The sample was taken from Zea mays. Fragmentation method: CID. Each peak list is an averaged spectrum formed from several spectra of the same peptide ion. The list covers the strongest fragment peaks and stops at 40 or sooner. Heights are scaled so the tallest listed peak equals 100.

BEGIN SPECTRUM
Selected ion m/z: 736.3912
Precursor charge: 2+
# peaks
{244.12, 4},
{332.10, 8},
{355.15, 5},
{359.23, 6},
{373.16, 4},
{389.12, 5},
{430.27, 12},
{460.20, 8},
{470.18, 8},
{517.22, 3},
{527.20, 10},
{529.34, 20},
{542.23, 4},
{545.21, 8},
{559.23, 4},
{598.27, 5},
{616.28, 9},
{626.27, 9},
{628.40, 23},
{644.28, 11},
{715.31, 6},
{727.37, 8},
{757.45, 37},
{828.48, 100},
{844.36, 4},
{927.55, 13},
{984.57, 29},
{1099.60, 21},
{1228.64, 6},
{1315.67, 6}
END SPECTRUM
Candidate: GVSEDGVAEVVAALR
How sure: 99%
PTMs: none
Intensity explained: 95%
Cleavages seen: 11 of 14
Ions assigned:
244.12 → b3
332.10 → int SED
355.15 → b4-H2O
359.23 → y3
373.16 → b4
389.12 → int SEDG
430.27 → y4
470.18 → b5-H2O
517.22 → a6
527.20 → b6-H2O
529.34 → y5
545.21 → b6
616.28 → a7
626.27 → b7-H2O
628.40 → y6
644.28 → b7
715.31 → b8
727.37 → precursor-H2O^2+
757.45 → y7
828.48 → y8
844.36 → b9
927.55 → y9
984.57 → y10
1099.60 → y11
1228.64 → y12
1315.67 → y13